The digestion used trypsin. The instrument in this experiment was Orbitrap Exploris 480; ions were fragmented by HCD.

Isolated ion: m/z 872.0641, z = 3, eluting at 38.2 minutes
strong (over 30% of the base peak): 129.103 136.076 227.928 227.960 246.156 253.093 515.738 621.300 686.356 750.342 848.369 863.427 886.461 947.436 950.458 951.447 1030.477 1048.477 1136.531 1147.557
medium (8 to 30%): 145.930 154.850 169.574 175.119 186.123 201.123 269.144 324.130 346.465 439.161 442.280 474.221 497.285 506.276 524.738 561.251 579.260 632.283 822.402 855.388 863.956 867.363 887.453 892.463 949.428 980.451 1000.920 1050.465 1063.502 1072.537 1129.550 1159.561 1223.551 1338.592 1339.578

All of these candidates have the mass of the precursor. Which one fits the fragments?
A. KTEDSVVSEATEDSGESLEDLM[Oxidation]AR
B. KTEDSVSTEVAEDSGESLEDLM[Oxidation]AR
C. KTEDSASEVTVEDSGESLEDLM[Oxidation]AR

KTEDSASEVTVEDSGESLEDLM[Oxidation]AR, candidate C. Matched b and y ions stand at 13 for A, 13 for B and 18 for C.

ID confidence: 0.99
Peak identities: 175.12: y1 | 246.16: y2 | 506.28: y4 | 621.30: y5 | 750.34: y6 | 863.43: y7 | 950.46: y8 | 1136.53: y10 | 1223.55: y11 | 1338.59: y12 | 474.22: b4 | 561.25: b5 | 632.28: b6 | 848.37: b8 | 947.44: b9 | 1048.48: b10 | 524.74: b10 2+ | 1147.56: b11 | 442.28: y4-CH4SO | 886.46: y8-CH4SO | 1159.56: y11-CH4SO | 1030.48: b10-H2O | 515.74: b10-H2O 2+ | 1129.55: b11-H2O | 867.36: b17-H2O 2+ | 201.12: int(VT)